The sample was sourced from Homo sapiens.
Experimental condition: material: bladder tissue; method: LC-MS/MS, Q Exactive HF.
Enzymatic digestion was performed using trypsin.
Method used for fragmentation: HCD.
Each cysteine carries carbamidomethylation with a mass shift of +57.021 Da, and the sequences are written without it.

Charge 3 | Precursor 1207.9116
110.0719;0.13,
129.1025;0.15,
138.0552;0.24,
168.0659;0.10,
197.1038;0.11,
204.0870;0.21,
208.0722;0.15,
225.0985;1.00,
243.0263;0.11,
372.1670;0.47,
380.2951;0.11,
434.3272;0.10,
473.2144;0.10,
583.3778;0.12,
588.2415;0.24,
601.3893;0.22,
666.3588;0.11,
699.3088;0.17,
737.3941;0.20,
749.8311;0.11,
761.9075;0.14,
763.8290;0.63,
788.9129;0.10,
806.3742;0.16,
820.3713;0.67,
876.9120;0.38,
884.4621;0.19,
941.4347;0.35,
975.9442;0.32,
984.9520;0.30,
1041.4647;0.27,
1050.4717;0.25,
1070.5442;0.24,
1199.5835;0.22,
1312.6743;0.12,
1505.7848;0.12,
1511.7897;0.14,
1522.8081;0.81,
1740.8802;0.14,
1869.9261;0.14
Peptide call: SHFTDKETGQEHELIESMPLLEWFANNYKK
Match probability: 99%
Modifications: none; Mass error: -3.2 ppm; Protein: Eukaryotic peptide chain release factor subunit 1 (ETF1, P62495); Protein positions: 355-384; Taxon: Homo sapiens; Precursor neutral mass: 3620.713 Da
Peaks accounted for: 225.0985 b2, 1522.8081 y12, 820.3713 b14^2, 763.8290 b13^2, 372.1670 b3, 876.9120 b15^2, 941.4347 b16^2, 975.9442 b17-H2O^2, 984.9520 b17^2, 1041.4647 b18-H2O^2, 1050.4717 b18^2, 588.2415 b5, 1070.5442 y8, 1199.5835 y9, 737.3941 y6, 884.4621 y7, 699.3088 b12^2, 129.1025 y1-H2O, 1740.8802 y14, 1869.9261 y15, 761.9075 y12^2, 110.0719 imm. H, 1505.7848 y12-NH3, 1312.6743 y10, 666.3588 y5, 197.1038 a2, 473.2144 b4